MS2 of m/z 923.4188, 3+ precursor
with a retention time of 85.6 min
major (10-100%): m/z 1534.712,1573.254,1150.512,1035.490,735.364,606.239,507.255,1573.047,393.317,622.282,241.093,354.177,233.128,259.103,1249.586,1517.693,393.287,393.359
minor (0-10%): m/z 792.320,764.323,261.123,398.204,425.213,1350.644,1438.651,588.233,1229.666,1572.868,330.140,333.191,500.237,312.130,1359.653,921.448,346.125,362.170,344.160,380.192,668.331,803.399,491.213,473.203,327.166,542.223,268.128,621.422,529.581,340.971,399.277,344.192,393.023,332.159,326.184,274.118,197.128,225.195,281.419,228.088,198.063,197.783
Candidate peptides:
#1 GNSIAPYTEDWPSTVDNWIDSSWK, probability 90%
Modifications: none
Formula: C125H174N30O42
Explained intensity: 61%
Cleavages seen: 10 of 23
Order taken from the database: G1-S3, I4-W11, P12-T14, W23-K24
Annotated peaks: 233.128: PY-CO internal | 241.093: b3-H2O | 259.103: b3 | 261.123: PY internal | 274.118: SW internal | 332.159: APY internal | 333.191: y2 | 344.160: PYT-H2O internal | 346.125: TED internal | 354.177: b4-H2O | 362.170: PYT internal | 425.213: b5-H2O | 491.213: PYTE internal | 500.237: PSTVD internal | 507.255: y4 | 606.239: PYTED internal | 622.282: y5 | 735.364: y6 | 792.320: PYTEDW internal | 921.448: y7 | 1035.490: y8 | 1150.512: y9 | 1249.586: y10 | 1517.693: y13-NH3 | 1534.712: y13

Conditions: Sample: Schistosoma mansoni. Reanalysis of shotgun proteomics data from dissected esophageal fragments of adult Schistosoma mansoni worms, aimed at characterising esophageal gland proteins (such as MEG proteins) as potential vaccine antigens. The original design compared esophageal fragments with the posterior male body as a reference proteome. Experimental condition: material: esophageal fragment of adult worm; time: adult, 45 days after mouse infection. The enzyme used for digestion was trypsin. Run on Q Exactive HF.